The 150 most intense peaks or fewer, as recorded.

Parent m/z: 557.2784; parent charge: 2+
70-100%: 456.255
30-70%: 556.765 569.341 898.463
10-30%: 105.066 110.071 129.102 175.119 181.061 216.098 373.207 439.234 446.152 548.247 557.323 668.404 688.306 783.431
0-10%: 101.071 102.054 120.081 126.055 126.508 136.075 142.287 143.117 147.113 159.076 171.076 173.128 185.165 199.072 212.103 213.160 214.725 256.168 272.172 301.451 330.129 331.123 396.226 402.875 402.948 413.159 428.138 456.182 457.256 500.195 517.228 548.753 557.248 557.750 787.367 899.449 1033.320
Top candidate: SQDDVIPPSR
Certainty: high
Other candidates: none
Molecular formula: C46H76N14O18
Monoisotopic mass: 1112.5462 Da
Mass error: -3.5 ppm
Share of listed intensity explained: 52%
Cleavages seen: 6 of 9
Neutral mass: 1112.542 Da
Residues whose order the peaks leave open: S1-Q2, P7-S9
Annotation:
| m/z | ion |
|---|---|
| 101.07 | imm. Q |
| 175.12 | y1 |
| 185.17 | int. VI-CO |
| 199.07 | b2-NH3 |
| 213.16 | int. VI |
| 216.10 | b2 |
| 330.13 | int. DDV |
| 331.12 | b3 |
| 428.14 | b4-H2O |
| 439.23 | y4-NH3 |
| 446.15 | b4 |
| 456.26 | y4 |
| 457.26 | y4 13C |
| 569.34 | y5 |
| 668.40 | y6 |
| 783.43 | y7 |
| 898.46 | y8 |

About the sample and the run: Derived from Sus scrofa domesticus. Protease for the digest: trypsin. For these measurements the instrument was Q Exactive HF and fragmentation was done by HCD.